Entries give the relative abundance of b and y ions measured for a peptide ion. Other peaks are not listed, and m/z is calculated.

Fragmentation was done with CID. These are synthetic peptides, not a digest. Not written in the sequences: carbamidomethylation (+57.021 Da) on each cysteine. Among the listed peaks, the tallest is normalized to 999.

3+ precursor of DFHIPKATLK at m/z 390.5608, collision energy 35
[130.602,500] = y(2)++, [147.113,582] = y(1), [181.126,55] = y(3)++
[200.584,55] = b(3)++, [216.644,83] = y(4)++, [257.126,83] = b(4)++
[260.197,250] = y(2), [263.103,305] = b(2), [280.692,111] = y(5)++
[305.653,139] = b(5)++, [329.218,888] = y(6)++, [361.245,500] = y(3)
[369.700,860] = b(6)++, [400.162,416] = b(3), [405.219,111] = b(7)++
[432.282,582] = y(4), [454.290,999] = y(8)++, [455.743,250] = b(8)++
[512.285,805] = b(9)++, [513.246,721] = b(4), [527.824,166] = y(9)++
[560.377,139] = y(5), [610.298,139] = b(5), [657.429,610] = y(6)
[770.513,28] = y(7)

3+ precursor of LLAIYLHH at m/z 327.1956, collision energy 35
[136.078,20] = immonium Y, [156.077,70] = y(1), [227.175,250] = b(2)
[285.145,40] = y(4)++, [293.136,20] = y(2), [298.213,40] = b(3)
[341.687,40] = y(5)++, [377.206,999] = y(6)++, [406.220,80] = y(3)
[411.297,20] = b(4), [412.755,20] = b(7)++, [433.748,380] = y(7)++
[569.283,140] = y(4)

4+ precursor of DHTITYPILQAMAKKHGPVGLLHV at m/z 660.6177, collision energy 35
[253.093,200] = b(2), [255.145,50] = y(2), [284.640,12] = b(5)++
[310.184,25] = y(9)+++, [352.882,12] = y(10)+++, [354.141,62] = b(3)
[367.732,25] = y(7)++, [368.229,37] = y(3), [395.580,25] = y(11)+++
[396.242,50] = y(8)++, [414.698,112] = b(7)++, [462.939,37] = y(13)+++
[464.772,100] = y(9)++, [467.225,62] = b(4), [471.240,37] = b(8)++
[481.313,37] = y(4), [486.618,62] = y(14)+++, [528.819,100] = y(10)++
[529.305,162] = y(15)+++, [538.335,100] = y(5), [566.999,287] = y(16)+++
[568.273,87] = b(5), [571.312,75] = b(15)+++, [591.811,50] = b(10)++
[592.867,87] = y(11)++, [604.694,150] = y(17)+++, [616.998,200] = b(16)+++
[627.330,475] = b(11)++, [628.385,437] = y(12)++, [636.005,337] = b(17)+++
[637.045,262] = y(18)+++, [637.403,425] = y(6), [668.356,37] = b(18)+++
[691.399,162] = y(19)+++, [692.850,25] = b(12)++, [693.906,300] = y(13)++
[701.379,37] = b(19)+++, [720.386,62] = b(20)+++, [725.082,362] = y(20)+++
[728.369,37] = b(13)++, [729.424,450] = y(14)++, [731.336,150] = b(6)
[734.456,100] = y(7), [758.081,87] = b(21)+++, [762.777,587] = y(21)+++
[791.477,225] = y(8), [792.416,125] = b(14)++, [793.453,362] = y(15)++
[795.775,100] = b(22)+++, [796.459,999] = y(22)+++, [828.389,50] = b(7)
[841.462,187] = b(23)+++, [842.146,137] = y(23)+++, [849.995,387] = y(16)++
[856.464,87] = b(15)++, [906.537,175] = y(17)++, [924.993,100] = b(16)++
[928.536,62] = y(9), [941.473,175] = b(8), [953.504,25] = b(17)++
[955.064,400] = y(18)++, [1036.595,112] = y(19)++, [1054.557,25] = b(9)
[1056.631,37] = y(10), [1087.119,262] = y(20)++

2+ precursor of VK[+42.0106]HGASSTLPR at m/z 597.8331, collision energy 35
[270.181,110] = b(2), [272.172,70] = y(2), [385.256,30] = y(3)
[407.240,150] = b(3), [463.246,999] = y(9)++, [486.303,30] = y(4)
[535.299,70] = b(5), [548.299,190] = y(10)++, [573.336,50] = y(5)
[622.331,20] = b(6), [660.367,110] = y(6), [731.405,90] = y(7)
[788.426,430] = y(8), [810.410,10] = b(8), [923.495,70] = b(9)
[925.485,490] = y(9), [1020.547,10] = b(10)

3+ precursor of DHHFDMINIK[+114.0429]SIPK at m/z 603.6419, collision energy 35
[244.166,425] = y(2), [253.093,150] = b(2), [326.627,50] = b(5)++
[343.713,62] = y(5)++, [357.250,112] = y(3), [390.152,75] = b(3)
[392.148,100] = b(6)++, [400.255,187] = y(6)++, [444.282,362] = y(4)
[448.690,387] = b(7)++, [457.277,375] = y(7)++, [505.711,474] = b(8)++
[513.819,100] = y(8)++, [537.220,125] = b(4), [562.253,525] = b(9)++
[579.339,325] = y(9)++, [636.853,112] = y(10)++, [652.247,187] = b(5)
[683.322,187] = b(10)++, [686.420,625] = y(5), [710.387,312] = y(11)++
[726.838,87] = b(11)++, [778.916,750] = y(12)++, [783.288,999] = b(6)
[799.504,200] = y(6), [831.906,125] = b(13)++, [847.446,50] = y(13)++
[896.372,275] = b(7), [913.547,387] = y(7), [1010.415,137] = b(8)
[1123.499,112] = b(9)